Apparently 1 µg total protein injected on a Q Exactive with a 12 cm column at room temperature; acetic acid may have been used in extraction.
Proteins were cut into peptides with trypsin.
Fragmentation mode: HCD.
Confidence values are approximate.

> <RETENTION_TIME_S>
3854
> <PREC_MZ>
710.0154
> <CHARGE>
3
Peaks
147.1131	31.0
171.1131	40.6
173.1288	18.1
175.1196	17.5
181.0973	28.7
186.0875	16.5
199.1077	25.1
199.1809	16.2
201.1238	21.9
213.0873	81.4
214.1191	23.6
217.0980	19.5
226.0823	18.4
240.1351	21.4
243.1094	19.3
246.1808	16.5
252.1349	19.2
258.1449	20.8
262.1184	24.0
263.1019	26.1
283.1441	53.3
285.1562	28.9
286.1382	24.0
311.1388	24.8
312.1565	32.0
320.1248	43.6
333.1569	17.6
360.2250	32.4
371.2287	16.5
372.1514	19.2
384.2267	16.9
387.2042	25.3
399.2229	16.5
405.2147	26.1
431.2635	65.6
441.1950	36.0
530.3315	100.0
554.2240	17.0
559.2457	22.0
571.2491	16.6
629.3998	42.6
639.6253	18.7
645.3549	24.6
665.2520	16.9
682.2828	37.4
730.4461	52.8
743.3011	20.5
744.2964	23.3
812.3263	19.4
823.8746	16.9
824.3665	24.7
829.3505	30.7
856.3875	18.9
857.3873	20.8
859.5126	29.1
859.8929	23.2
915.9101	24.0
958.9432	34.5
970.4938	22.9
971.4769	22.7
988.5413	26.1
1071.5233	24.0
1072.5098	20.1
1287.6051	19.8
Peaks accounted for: y(1) at 147.11; y(2) at 246.18; y(3) at 360.23; y(4) at 431.26; y(5) at 530.33; y(6) at 629.40; y(7) at 730.45; y(9) at 988.54; b(2) at 311.14; b(4) at 554.22; b(5) at 682.28; b(6) at 829.35; b(5)-NH3 at 665.25; b(6)-NH3 at 812.33; a(2) at 283.14; VAN internal at 285.16; PDV internal at 312.16; TVVA internal at 371.23; ENQ internal at 372.15; VVAN internal at 384.23; PDVE internal at 441.20
Proposed peptides:
1. FYENQFPDVEETVVANVK	firm
Elemental formula: C97H142N22O32
Monoisotopic mass: 2127.0161 Da
Precursor mass error: +3.9 ppm
Explained intensity: 41%
Order not shown by the fragments: F1-Y2, E3-N4, P7-V9